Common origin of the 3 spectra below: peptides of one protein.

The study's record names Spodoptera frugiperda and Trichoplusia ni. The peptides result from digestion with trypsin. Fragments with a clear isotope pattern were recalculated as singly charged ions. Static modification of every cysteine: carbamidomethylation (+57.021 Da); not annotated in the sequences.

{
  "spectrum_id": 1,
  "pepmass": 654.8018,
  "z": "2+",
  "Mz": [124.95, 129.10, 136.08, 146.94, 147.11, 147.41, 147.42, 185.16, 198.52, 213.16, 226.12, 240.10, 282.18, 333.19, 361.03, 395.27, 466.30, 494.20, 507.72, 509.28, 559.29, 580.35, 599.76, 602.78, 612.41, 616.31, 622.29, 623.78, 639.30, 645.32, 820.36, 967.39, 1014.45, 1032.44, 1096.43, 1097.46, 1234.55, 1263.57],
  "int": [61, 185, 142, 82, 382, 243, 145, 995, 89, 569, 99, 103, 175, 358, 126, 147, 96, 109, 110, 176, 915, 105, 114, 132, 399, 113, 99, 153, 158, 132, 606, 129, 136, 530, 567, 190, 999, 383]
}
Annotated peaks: 129.10 [y1-H2O]; 147.11 [y1]; 185.16 [a2]; 213.16 [b2]; 333.19 [y2]; 559.29 [y4]; 820.36 [y6]; 967.39 [y7]; 1032.44 [y8-CH4SO]; 1096.43 [y8]
Top hit: LVEM[+15.9949]CTPEWK (prob. 0.99)

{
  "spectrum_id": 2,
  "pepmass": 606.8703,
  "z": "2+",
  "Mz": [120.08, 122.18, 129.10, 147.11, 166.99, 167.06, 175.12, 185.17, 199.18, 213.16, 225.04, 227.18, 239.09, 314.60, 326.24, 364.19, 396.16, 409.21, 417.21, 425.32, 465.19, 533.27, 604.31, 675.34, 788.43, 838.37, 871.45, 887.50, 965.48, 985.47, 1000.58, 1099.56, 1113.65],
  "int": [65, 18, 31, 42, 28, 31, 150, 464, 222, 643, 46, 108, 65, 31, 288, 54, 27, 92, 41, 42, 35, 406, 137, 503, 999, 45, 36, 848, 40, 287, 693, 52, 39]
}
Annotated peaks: 175.12 [y1]; 185.17 [a2]; 199.18 [internal-LL-CO]; 213.16 [b2]; 227.18 [internal-LL]; 326.24 [b3]; 425.32 [b4]; 604.31 [y5]; 675.34 [y6]; 788.43 [y7]; 887.50 [y8]; 1000.58 [y9]; 1113.65 [y10]
Top hit: VLLVLANSLDR (prob. 0.99)

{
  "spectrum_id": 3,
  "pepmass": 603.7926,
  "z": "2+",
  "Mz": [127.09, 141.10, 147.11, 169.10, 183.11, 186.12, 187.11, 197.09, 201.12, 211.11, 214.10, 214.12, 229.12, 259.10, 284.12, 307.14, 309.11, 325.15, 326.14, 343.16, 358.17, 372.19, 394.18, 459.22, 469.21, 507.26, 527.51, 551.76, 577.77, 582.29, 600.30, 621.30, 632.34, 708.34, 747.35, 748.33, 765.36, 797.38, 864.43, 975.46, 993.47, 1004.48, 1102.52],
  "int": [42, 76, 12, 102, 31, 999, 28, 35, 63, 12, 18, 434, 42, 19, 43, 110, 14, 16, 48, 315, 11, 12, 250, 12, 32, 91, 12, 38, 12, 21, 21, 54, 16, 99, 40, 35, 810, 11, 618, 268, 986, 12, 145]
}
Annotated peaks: 147.11 [y1]; 183.11 [internal-LS-H2O]; 186.12 [a2]; 197.09 [b2-NH3]; 201.12 [internal-LS]; 211.11 [internal-VE-H2O]; 214.12 [b2]; 229.12 [internal-VE]; 259.10 [internal-GSN]; 307.14 [y2]; 325.15 [b3-H2O]; 326.14 [b3-NH3]; 343.16 [b3]; 372.19 [internal-GSNL]; 394.18 [y3]; 507.26 [y4]; 621.30 [y5]; 708.34 [y6]; 747.35 [y7-H2O]; 748.33 [y7-NH3]; 765.36 [y7]; 864.43 [y8]; 975.46 [y9-H2O]; 993.47 [y9]
Top hit: NVEVGSNLSCK (prob. 0.99)

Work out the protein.
Uncharacterized protein LOC113509034 isoform X3 (LOC113509034, A0A7E5X655, Trichoplusia ni).

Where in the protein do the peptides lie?
NVEVGSNLSCK (655-665), VLLVLANSLDR (721-731), LVEMCTPEWK (890-899).

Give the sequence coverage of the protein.
They cover 32 of 1104 residues (3%).